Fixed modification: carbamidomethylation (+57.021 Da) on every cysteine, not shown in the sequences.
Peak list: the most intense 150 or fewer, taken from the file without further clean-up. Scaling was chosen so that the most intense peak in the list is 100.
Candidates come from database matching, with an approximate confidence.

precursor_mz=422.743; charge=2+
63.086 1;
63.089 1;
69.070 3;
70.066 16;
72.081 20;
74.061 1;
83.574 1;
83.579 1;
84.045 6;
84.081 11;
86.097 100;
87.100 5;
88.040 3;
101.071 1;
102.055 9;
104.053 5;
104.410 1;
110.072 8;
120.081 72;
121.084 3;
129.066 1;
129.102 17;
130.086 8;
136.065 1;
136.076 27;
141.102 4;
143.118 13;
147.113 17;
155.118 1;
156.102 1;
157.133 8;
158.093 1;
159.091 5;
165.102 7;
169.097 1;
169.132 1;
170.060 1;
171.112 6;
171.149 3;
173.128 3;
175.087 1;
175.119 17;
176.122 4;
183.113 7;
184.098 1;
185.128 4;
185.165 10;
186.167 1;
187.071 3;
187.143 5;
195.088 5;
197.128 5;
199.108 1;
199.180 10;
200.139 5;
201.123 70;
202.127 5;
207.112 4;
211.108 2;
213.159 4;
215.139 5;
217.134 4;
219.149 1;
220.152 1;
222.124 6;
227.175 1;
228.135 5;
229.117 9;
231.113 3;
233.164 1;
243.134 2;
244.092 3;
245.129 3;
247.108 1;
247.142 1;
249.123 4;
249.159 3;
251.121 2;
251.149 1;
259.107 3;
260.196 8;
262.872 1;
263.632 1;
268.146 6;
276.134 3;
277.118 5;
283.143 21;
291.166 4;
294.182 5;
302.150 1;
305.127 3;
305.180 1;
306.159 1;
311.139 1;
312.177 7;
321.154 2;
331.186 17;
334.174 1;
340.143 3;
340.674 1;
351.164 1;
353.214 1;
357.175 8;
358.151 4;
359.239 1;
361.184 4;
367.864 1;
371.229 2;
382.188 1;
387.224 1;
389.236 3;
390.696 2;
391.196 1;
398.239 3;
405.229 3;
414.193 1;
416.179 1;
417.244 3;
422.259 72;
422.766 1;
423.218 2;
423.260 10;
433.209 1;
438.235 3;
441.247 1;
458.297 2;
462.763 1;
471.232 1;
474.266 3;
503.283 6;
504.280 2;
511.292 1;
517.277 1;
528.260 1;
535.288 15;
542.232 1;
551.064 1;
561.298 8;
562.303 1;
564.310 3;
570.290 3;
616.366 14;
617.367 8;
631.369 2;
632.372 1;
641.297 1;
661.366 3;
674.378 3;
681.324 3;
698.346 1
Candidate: DIINEIK
Reliability: 90%
Chemical formula: C37H65N9O13 | Theoretical neutral mass: 843.4702 Da | Intensity explained: 34% | Neutral mass: 843.471 Da | Stretches of unproven order: D1-I2
Peak assignments: [(147.11, "y1"), (260.20, "y2"), (389.24, "y3"), (503.28, "y4"), (616.37, "y5"), (229.12, "b2"), (129.10, "y1-H2O"), (130.09, "y1-NH3"), (371.23, "y3-H2O"), (211.11, "b2-H2O"), (438.24, "b4-H2O"), (88.04, "a1"), (201.12, "a2"), (357.18, "internal INE"), (84.05, "immonium E-H2O"), (84.08, "immonium K-NH3"), (86.10, "immonium L/I"), (102.06, "immonium E"), (87.10, "immonium L/I M+1"), (202.13, "a2 M+1"), (617.37, "y5 M+1")]

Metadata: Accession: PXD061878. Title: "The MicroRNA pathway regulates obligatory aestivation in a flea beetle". Derived from Psylliodes chrysocephalus. Sample details: material: whole body, adult females (pool of 4). Proteins were proteolysed with trypsin. Fragmentation was carried out by HCD, with Q Exactive as the instrument.